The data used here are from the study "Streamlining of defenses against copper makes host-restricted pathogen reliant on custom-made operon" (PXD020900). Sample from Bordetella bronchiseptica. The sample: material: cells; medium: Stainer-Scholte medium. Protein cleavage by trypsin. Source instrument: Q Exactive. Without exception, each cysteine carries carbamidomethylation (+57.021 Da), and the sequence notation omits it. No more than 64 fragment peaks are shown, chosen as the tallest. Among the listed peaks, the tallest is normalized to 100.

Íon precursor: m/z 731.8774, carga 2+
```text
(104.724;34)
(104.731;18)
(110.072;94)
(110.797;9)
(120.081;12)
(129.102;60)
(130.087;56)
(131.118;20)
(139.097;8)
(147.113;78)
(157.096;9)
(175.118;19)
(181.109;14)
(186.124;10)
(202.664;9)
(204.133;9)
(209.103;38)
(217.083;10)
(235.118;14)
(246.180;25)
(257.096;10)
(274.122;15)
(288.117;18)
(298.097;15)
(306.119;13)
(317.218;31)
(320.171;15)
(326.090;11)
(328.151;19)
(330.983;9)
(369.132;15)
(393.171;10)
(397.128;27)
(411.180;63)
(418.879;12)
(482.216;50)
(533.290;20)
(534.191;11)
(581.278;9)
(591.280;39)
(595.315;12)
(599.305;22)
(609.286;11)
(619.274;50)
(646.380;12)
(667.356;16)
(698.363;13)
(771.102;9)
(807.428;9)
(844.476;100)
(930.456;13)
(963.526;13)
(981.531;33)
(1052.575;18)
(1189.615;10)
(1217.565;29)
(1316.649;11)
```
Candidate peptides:
  ICHAHPTLSEAVK (confidence 99%)
Formula: C63H103N19O19S
Monoisotopic mass: 1461.7398 Da
Bonds covered: 9 of 12
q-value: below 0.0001
Source protein: Dihydrolipoyl dehydrogenase (lpdA_2, A0ABR4RDU7)
Residues: 450-462
Protein's organism: Bordetella bronchiseptica
Order taken from the database: I1-C2, P6-T7, S9-E10
Fragment ions: imm. H (110.072); y(1)-H2O (129.102); y(1)-NH3 (130.087); y(1) (147.113); internal-HA-CO (181.109); internal-HA (209.103); internal-SE (217.083); internal-HP (235.118); y(2) (246.180); b(2) (274.122); internal-SEA (288.117); internal-CH (298.097); y(3) (317.218); internal-CHA (369.132); b(3)-H2O (393.171); b(3) (411.180); b(4) (482.216); y(5) (533.290); a(5) (591.280); y(11)++ (595.315); internal-PTLSEA (599.305); b(11)++ (609.286); b(5) (619.274); y(6) (646.380); y(8) (844.476); b(8) (930.456); y(9)-H2O (963.526); y(9) (981.531); y(10) (1052.575); y(11) (1189.615); b(11) (1217.565); b(12) (1316.649)